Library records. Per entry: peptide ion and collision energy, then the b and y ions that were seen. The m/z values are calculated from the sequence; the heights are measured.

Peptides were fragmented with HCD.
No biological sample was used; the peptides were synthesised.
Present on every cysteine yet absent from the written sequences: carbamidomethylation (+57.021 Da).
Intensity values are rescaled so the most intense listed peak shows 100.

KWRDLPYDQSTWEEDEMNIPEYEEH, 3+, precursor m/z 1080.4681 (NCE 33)
156.077 (44) y1;
285.119 (16) y2;
398.727 (1) b6(2+);
402.164 (3) y6(2+);
414.162 (13) y3;
471.283 (3) b3;
480.259 (2) b7(2+);
537.772 (9) b8(2+);
577.225 (20) y4;
586.310 (14) b4;
601.801 (4) b9(2+);
645.317 (4) b10(2+);
695.841 (5) b11(2+);
699.394 (17) b5;
706.268 (5) y5;
788.881 (4) b12(2+);
796.446 (2) b6;
803.321 (100) y6;
853.402 (5) b13(2+);
916.405 (7) y7;
917.923 (2) b14(2+);
959.510 (4) b7;
975.437 (4) b15(2+);
1030.448 (5) y8;
1039.958 (4) b16(2+);
1074.537 (17) b8;
1161.488 (3) y9;
1162.500 (5) b18(2+);
1202.595 (3) b9;
1289.627 (2) b10;
1390.675 (2) b11;
1534.600 (1) y12

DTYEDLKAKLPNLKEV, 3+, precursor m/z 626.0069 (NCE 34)
118.086 (41) y1;
217.082 (97) b2;
247.129 (9) y2;
350.205 (77) y6(2+);
375.224 (52) y3;
380.145 (9) b3;
406.747 (7) y7(2+);
488.308 (17) y4;
506.314 (3) y9(2+);
509.188 (10) b4;
589.309 (10) b10(2+);
602.351 (15) y5;
624.215 (14) b5;
684.417 (20) y12(2+);
699.404 (100) y6;
737.299 (5) b6;
748.938 (28) y13(2+);
812.488 (15) y7;
815.446 (5) b14(2+);
830.469 (43) y14(2+);
936.431 (9) b8;
940.583 (12) y8;
1011.620 (15) y9;
1064.526 (7) b9;
1139.715 (6) y10;
1177.610 (5) b10

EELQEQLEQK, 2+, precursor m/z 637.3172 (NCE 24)
147.113 (42) y1;
259.092 (47) b2;
275.171 (24) y2;
372.177 (11) b3;
404.214 (41) y3;
451.733 (13) y7(2+);
508.275 (32) y8(2+);
517.298 (26) y4;
645.357 (41) y5;
774.399 (100) y6;
902.458 (46) y7;
1015.542 (33) y8

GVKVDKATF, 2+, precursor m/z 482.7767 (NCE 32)
157.097 (20) b2;
166.086 (49) y1;
267.134 (50) y2;
285.192 (6) b3;
338.171 (2) y3;
349.713 (5) b7(2+);
384.261 (25) b4;
400.237 (14) b8(2+);
404.732 (100) y7(2+);
454.266 (7) y8(2+);
466.266 (16) y4;
499.287 (12) b5;
581.293 (50) y5;
627.382 (10) b6;
680.361 (81) y6;
698.420 (24) b7;
799.467 (8) b8;
808.456 (65) y7

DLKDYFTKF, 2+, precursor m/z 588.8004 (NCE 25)
166.086 (16) y1;
229.118 (9) b2;
294.181 (26) y2;
357.213 (4) b3;
395.229 (12) y3;
442.213 (1) b7(2+);
472.240 (16) b4;
474.745 (62) y7(2+);
506.261 (10) b8(2+);
531.287 (100) y8(2+);
542.297 (9) y4;
635.304 (11) b5;
705.361 (17) y5;
782.372 (23) b6;
820.388 (39) y6;
883.420 (50) b7;
948.483 (29) y7;
1011.515 (15) b8

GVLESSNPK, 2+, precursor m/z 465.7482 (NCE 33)
147.113 (5) y1;
157.097 (29) b2;
244.166 (67) y2;
270.181 (9) b3;
358.208 (11) y3;
387.703 (4) y7(2+);
445.241 (14) y4;
532.273 (100) y5;
661.315 (94) y6;
774.399 (65) y7;
784.384 (1) b8

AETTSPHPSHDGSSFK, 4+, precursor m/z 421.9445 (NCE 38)
147.113 (37) y1;
201.087 (35) b2;
294.181 (17) y2;
366.837 (7) y10(3+);
381.213 (7) y3;
389.180 (21) y7(2+);
399.188 (8) y11(3+);
432.696 (11) y8(2+);
481.222 (40) y9(2+);
525.267 (40) y5;
549.752 (19) y10(2+);
598.278 (12) y11(2+);
640.294 (35) y6;
777.353 (18) y7;
864.385 (24) y8;
961.437 (100) y9

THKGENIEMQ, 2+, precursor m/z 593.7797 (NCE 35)
147.076 (100) y1;
239.114 (30) b2;
278.117 (38) y2;
334.162 (2) b6(2+);
367.209 (6) b3;
390.704 (5) b7(2+);
424.230 (4) b4;
455.225 (5) b8(2+);
474.726 (2) y8(2+);
520.745 (1) b9(2+);
553.273 (7) b5;
667.316 (14) b6;
780.400 (13) b7;
909.442 (20) b8;
948.445 (3) y8;
1040.483 (4) b9

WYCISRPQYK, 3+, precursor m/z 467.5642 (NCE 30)
147.113 (20) y1;
310.176 (14) y2;
350.150 (3) b2;
389.714 (9) y6(2+);
446.256 (18) y7(2+);
482.229 (1) b7(2+);
526.271 (83) y8(2+);
535.287 (13) y4;
607.803 (100) y9(2+);
627.790 (8) b9(2+);
691.389 (4) y5;
778.421 (37) y6;
891.505 (30) y7;
1051.535 (8) y8

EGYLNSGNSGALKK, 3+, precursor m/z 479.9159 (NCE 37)
147.113 (100) y1;
187.071 (25) b2;
275.208 (41) y2;
388.292 (13) y3;
431.243 (26) y9(2+);
459.329 (16) y4;
488.265 (18) y10(2+);
516.350 (33) y5;
603.382 (39) y6;
774.447 (40) y8;
861.479 (33) y9;
975.522 (22) y10

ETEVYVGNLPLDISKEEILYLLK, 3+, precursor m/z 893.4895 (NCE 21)
231.098 (5) b2;
260.197 (1) y2;
360.140 (17) b3;
459.209 (14) b4;
618.366 (2) y10(2+);
622.272 (8) b5;
721.340 (8) b6;
837.490 (13) y14(2+);
894.457 (100) b16(2+);
951.053 (6) y16(2+);
979.564 (41) y17(2+);
1005.489 (2) b9;
1029.098 (25) y18(2+);
1110.630 (28) y19(2+);
1160.164 (5) y20(2+);
1224.685 (3) y21(2+)

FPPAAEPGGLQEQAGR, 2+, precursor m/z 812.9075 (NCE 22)
232.140 (2) y2;
245.128 (32) b2;
303.178 (2) y3;
342.181 (2) b3;
413.218 (11) b4;
431.236 (1) y4;
484.255 (19) b5;
560.279 (2) y5;
613.298 (69) b6;
690.847 (58) y14(2+);
739.373 (100) y15(2+);
915.464 (2) y9;
1012.517 (99) y10;
1141.560 (22) y11;
1194.579 (2) b12;
1212.597 (14) y12;
1283.634 (5) y13;
1380.687 (86) y14

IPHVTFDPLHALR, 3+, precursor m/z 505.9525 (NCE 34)
175.119 (15) y1;
211.144 (14) b2;
248.653 (72) y4(2+);
288.203 (9) y2;
305.195 (8) y5(2+);
348.197 (17) b6(2+);
348.203 (17) b3;
353.722 (100) y6(2+);
359.240 (45) y3;
405.711 (4) b7(2+);
411.235 (9) y7(2+);
447.271 (6) b4;
454.237 (1) b8(2+);
484.769 (8) y8(2+);
496.299 (89) y4;
535.293 (21) y9(2+);
548.319 (2) b5;
584.827 (17) y10(2+);
609.383 (14) y5;
653.357 (10) y11(2+);
695.388 (1) b6;
701.883 (2) y12(2+);
706.436 (35) y6;
810.414 (15) b7;
821.463 (8) y7;
907.467 (3) b8;
968.531 (6) y8;
1020.551 (1) b9;
1069.579 (12) y9;
1168.647 (3) y10